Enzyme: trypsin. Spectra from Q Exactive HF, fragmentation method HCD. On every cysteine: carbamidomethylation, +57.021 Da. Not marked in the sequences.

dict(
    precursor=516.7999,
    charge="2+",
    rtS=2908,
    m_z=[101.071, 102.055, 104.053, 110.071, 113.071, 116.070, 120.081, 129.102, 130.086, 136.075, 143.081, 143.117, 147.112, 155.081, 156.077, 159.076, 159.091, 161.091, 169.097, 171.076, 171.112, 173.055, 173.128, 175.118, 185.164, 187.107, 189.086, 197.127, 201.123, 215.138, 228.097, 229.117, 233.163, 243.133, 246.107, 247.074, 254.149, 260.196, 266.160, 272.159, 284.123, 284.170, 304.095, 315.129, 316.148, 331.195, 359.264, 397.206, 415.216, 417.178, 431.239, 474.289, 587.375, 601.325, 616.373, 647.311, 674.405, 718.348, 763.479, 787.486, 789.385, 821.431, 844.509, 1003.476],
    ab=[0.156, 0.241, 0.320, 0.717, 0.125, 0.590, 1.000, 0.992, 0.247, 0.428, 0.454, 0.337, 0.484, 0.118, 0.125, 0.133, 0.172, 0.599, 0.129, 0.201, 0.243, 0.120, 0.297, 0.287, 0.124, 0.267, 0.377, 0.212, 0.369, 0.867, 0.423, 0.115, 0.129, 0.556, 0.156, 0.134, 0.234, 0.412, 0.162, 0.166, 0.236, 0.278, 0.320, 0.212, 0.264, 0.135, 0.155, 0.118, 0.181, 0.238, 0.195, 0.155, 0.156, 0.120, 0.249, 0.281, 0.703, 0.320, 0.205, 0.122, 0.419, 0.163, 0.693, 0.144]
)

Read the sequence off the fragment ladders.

The 2+ precursor at m/z 516.7999 corresponds to a neutral mass of 1031.585 Da.

y series, C-terminal residue first, counted from water plus a proton (19.018):
y1 147.112: +128.094 = K
y2 260.196: +113.084 = L/I
y3 359.264: +99.068 = V
y4 474.289: +115.025 = D
y5 587.375: +113.086 = L/I
y6 674.405: +87.030 = S
y7 787.486: +113.081 = L/I
y8 844.509: +57.023 = G
What is left from the last y ion to MH+: 188.08 = tentatively S + T, order unknown

b-ion ladder, read starting at the N-terminus, from a single proton (1.007):
b2 189.086: +188.079 = tentatively G + M, or S + T, order unknown
b3 246.107: +57.021 = G

These steps get as far as [188.079]GLSLDVLK, leaving the gaps open. Read L as L or I.

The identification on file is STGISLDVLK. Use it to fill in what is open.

The gap of 188.079 is ST, calculated 188.080.
Calculated mass 1031.586 Da; observed 1031.585 Da.

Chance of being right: 99%
Peak annotations: 129.102 [y1-H2O]; 130.086 [y1-NH3]; 147.112 [y1]; 161.091 [a2]; 171.076 [b2-H2O]; 189.086 [b2]; 228.097 [b3-H2O]; 246.107 [b3]; 254.149 [internal TGI-H2O]; 260.196 [y2]; 272.159 [internal TGI]; 316.148 [internal SLD]; 359.264 [y3]; 415.216 [internal SLDV]; 474.289 [y4]; 587.375 [y5]; 674.405 [y6]; 787.486 [y7]; 844.509 [y8]
Likely interfering peptide: IEIGMDVAASEFHK, charge 3, m/z 516.26; its peaks: 243.133 [b2]; 284.170 [y2]; 431.239 [y3]; 647.311 [y5]; 718.348 [y6]; 789.385 [y7]; 1003.476 [y9]